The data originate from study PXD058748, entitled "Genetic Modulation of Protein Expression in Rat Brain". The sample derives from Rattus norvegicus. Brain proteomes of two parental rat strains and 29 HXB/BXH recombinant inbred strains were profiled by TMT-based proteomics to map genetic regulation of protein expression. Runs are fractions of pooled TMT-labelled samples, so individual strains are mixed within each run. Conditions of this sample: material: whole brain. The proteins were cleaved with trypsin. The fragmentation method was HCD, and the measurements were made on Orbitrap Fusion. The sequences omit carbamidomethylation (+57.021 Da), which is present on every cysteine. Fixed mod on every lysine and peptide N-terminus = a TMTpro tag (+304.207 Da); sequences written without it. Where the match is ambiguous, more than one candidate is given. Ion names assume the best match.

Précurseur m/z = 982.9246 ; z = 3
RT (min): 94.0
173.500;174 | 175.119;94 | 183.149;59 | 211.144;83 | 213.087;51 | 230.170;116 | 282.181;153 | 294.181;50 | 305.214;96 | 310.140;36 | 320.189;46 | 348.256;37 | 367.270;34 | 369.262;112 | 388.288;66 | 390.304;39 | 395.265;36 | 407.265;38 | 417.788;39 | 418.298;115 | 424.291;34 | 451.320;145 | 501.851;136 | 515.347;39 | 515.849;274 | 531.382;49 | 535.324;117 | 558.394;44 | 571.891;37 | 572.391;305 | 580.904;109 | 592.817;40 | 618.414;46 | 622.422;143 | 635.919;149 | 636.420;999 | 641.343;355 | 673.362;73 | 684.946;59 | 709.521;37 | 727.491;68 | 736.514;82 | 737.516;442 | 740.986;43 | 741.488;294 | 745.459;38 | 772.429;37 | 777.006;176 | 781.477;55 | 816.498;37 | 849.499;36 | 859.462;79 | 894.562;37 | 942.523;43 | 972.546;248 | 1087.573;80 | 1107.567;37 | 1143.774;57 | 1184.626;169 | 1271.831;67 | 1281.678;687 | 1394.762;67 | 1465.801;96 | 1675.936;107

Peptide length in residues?
The peptide has 22 residues.

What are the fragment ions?
y(1) at 175.119, y(6) at 673.362, y(7) at 772.429, y(8) at 859.462, y(9) at 972.546, y(10) at 1087.573, y(11) at 1184.626, y(11)++ at 592.817, y(12) at 1281.678, y(12)++ at 641.343, y(13) at 1394.762, y(14) at 1465.801, y(16) at 1675.936, b(1) at 737.516, b(1)++ at 369.262, b(2)++ at 417.788, b(4)++ at 515.849, b(5) at 1143.774, b(5)++ at 572.391, b(6) at 1271.831, b(6)++ at 636.420, b(7)++ at 684.946, b(8)++ at 741.488, b(9)++ at 777.006, a(1) at 709.521, internal-PL-CO at 183.149, internal-PL at 211.144, internal-PD at 213.087, internal-PLA at 282.181, internal-PPV at 294.181, internal-PPD at 310.140, internal-PLAL at 395.265, internal-PPVL at 407.265, internal-PPVLQ at 535.324, cleaved tag at 305.214

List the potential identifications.
KPPVLQPLALPPDLSVGQALER
ID confidence: 0.99
Could also be: nothing close

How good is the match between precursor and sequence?
Compared with the calculated m/z (982.9260), the error amounts to -1.5 ppm.